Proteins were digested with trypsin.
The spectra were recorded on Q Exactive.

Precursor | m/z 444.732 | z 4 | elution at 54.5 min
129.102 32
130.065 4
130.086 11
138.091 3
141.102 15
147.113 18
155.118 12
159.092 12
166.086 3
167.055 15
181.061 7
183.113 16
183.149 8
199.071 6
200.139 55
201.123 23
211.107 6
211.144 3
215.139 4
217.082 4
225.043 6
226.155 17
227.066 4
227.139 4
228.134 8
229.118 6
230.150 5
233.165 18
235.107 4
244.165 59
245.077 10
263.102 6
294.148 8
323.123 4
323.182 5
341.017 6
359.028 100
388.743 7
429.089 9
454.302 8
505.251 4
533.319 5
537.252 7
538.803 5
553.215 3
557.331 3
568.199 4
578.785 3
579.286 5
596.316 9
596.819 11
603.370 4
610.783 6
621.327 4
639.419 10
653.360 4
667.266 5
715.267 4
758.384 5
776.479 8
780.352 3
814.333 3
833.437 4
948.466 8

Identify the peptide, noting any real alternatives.
  NIEDLDNWHGKPIPK - 99%

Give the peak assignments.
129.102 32 y1-H2O
130.065 4 ?
130.086 11 y1-NH3
138.091 3 ?
141.102 15 ?
147.113 18 y1
155.118 12 ?
159.092 12 imm W
166.086 3 ?
167.055 15 ?
181.061 7 ?
183.113 16 ?
183.149 8 ?
199.071 6 ?
200.139 55 a2
201.123 23 ?
211.107 6 b2-NH3
211.144 3 ?
215.139 4 ?
217.082 4 ?
225.043 6 ?
226.155 17 y2-H2O
227.066 4 ?
227.139 4 y2-NH3
228.134 8 b2
229.118 6 ?
230.150 5 ?
233.165 18 ?
235.107 4 ?
244.165 59 y2
245.077 10 ?
263.102 6 ?
294.148 8 ?
323.123 4 ?
323.182 5 HGK internal
341.017 6 ?
359.028 100 ?
388.743 7 y7 2+
429.089 9 ?
454.302 8 y4
505.251 4 ?
533.319 5 ?
537.252 7 ?
538.803 5 y9 2+
553.215 3 DNWH internal
557.331 3 ?
568.199 4 ?
578.785 3 ?
579.286 5 ?
596.316 9 y10 2+
596.819 11 y10 2+ 13C
603.370 4 ?
610.783 6 ?
621.327 4 ?
639.419 10 y6
653.360 4 ?
667.266 5 ?
715.267 4 ?
758.384 5 ?
776.479 8 y7
780.352 3 ?
814.333 3 ?
833.437 4 ?
948.466 8 ?